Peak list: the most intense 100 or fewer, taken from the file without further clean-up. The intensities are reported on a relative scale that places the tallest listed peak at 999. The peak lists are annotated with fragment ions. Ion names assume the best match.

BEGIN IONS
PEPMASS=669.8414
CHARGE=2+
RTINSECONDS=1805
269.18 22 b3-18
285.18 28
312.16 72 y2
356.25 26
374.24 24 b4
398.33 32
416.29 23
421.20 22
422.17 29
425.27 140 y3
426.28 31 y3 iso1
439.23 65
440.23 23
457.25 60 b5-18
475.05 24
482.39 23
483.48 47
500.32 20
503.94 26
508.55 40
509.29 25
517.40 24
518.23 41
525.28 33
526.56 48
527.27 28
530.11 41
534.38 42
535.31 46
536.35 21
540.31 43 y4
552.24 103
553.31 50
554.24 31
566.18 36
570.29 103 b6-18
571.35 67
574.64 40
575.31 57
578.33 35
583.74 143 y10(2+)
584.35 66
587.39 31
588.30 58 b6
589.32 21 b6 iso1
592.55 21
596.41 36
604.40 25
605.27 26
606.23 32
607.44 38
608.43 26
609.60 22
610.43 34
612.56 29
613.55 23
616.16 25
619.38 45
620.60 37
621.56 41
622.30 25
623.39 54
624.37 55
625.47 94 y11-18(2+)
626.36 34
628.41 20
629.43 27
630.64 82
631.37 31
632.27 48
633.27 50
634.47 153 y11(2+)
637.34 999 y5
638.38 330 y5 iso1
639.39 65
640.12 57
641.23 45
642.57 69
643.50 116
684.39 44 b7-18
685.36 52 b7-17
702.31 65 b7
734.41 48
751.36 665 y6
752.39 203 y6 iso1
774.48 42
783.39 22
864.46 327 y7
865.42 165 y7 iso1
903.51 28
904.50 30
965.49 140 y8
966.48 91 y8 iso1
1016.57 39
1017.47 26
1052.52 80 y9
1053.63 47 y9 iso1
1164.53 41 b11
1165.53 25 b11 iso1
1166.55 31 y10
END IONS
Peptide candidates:
- ATNSTLNPDIHR (prob. 0.99)
Matched intensity: 61%; Bond coverage: 11 of 11; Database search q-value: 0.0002; Protein: Histidine ammonia-lyase (TCDM_05967, V5BD20); Order taken from the database: none

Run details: Source species: Trypanosoma cruzi Dm28c. Sample details: strain: Dm28c; genotype: wild type. Proteolytic enzyme: trypsin. Instrument for these spectra: LTQ Orbitrap XL ETD. MS2 resolution: low (0.5 m/z tolerance).